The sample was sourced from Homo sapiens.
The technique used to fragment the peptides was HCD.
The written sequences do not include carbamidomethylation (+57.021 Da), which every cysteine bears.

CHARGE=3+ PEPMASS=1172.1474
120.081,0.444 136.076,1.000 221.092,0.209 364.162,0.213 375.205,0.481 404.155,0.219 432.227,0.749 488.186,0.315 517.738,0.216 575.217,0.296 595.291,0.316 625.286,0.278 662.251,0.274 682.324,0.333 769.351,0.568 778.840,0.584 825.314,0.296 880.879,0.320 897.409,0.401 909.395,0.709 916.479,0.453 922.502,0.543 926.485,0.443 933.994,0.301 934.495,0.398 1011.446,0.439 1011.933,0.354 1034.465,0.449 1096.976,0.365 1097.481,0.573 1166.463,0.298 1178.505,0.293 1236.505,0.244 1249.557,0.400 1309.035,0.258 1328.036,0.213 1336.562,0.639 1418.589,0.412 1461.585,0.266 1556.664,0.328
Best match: YGGGGGGSSYGGSDYGNGFGGFGSYSQHQSSYGPMK (fairly high)
Modifications: none | Chemical formula: C152H204N42O54S | Explained intensity: 76% | Bond coverage: 17 of 35 | Source protein: Heterogeneous nuclear ribonucleoprotein A0 (HNRNPA0, Q13151) | Position in protein: 234-269 | Stretches of unproven order: Y1-G2, G3-S8, S9-Y10, G11-D14, G16-N17, G18-F19, G21-F22, G23-Y25, S26-Q27, P34-K36
Annotation:
136.08: Imm-Y
432.23: y4
909.40: y17^2
1336.56: y26^2
778.84: y14^2
1097.48: y21^2 13C
769.35: y7
375.21: y3
1034.47: y9
120.08: Imm-F
1011.45: y19^2
897.41: y8
1249.56: y11
1096.98: y21^2
682.32: y6
1556.66: y14
880.88: y16^2
595.29: y5
488.19: b7-H2O
1166.46: precursor-NH3^3
575.22: b8-H2O
825.31: b10-H2O
1178.51: y22^2
625.29: y11^2
662.25: b9-H2O
1461.59: y28^2
517.74: y9^2
1328.04: y26-NH3^2
221.09: b2